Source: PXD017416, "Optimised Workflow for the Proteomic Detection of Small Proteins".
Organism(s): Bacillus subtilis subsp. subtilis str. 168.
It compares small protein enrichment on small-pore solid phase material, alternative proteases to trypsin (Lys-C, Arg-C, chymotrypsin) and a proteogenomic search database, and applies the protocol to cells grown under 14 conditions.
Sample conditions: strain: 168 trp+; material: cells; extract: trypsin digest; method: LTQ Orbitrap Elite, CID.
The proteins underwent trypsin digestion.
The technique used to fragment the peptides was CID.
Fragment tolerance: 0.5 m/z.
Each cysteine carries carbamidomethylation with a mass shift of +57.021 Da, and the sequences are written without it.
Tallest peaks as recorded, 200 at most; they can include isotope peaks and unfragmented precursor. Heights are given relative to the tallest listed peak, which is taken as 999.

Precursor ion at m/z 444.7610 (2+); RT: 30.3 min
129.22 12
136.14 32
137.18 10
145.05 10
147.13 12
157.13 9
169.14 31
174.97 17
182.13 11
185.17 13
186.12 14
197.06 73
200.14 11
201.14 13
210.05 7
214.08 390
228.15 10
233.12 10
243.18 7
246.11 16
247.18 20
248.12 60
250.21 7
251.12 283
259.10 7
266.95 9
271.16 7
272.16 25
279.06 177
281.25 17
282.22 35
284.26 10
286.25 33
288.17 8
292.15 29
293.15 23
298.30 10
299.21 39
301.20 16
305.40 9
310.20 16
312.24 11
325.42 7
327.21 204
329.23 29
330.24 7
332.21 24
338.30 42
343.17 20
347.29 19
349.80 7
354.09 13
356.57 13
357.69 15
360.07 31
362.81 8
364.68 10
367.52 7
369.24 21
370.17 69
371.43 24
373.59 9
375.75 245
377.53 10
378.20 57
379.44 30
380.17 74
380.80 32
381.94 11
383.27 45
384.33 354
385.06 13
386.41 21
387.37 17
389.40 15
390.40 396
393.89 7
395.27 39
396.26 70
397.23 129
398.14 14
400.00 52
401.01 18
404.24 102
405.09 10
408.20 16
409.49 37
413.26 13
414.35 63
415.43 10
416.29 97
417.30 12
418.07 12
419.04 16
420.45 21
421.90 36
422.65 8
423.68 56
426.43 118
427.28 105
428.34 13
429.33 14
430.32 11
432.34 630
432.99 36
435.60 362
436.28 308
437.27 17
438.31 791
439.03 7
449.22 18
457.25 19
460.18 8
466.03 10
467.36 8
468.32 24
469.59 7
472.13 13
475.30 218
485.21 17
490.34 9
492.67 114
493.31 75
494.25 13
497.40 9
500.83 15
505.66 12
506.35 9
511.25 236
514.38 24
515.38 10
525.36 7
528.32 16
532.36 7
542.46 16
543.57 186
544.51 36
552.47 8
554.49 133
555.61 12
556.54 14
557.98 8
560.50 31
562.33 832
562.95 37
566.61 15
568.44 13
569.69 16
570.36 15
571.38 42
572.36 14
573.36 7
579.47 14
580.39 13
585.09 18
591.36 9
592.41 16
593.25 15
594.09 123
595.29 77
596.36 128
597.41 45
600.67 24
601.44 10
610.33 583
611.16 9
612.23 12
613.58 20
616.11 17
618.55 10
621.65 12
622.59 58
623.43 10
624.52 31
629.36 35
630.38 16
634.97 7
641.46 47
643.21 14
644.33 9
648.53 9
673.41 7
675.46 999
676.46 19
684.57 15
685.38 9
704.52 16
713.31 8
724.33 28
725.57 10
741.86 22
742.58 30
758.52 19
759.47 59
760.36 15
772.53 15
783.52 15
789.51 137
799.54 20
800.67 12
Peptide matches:
* VNISAGVTK (confidence 0.99)
Mods: none
Monoisotopic mass: 887.5076 Da
Error: -0.2 ppm
Matched intensity: 32%
From protein: Alanine--tRNA ligase (alaS, O34526)
Protein's organism: Bacillus subtilis
Order taken from the database: G6-V7, T8-K9
Peak identities:
- b2-NH3, 197.06
- b2, 214.08
- y2, 248.12
- a3, 299.21
- b3, 327.21
- b4-H2O, 396.26
- b4-NH3, 397.23
- b4-NH3 13C, 398.14
- y4, 404.24
- y4 13C, 405.09
- b4, 414.35
- b4 13C, 415.43
- precursor-H2O++, 435.60
- b5-NH3, 468.32
- y5, 475.30
- y6, 562.33
- b7, 641.46
- y7, 675.46
- y7 13C, 676.46
- b8-H2O, 724.33
- y8, 789.51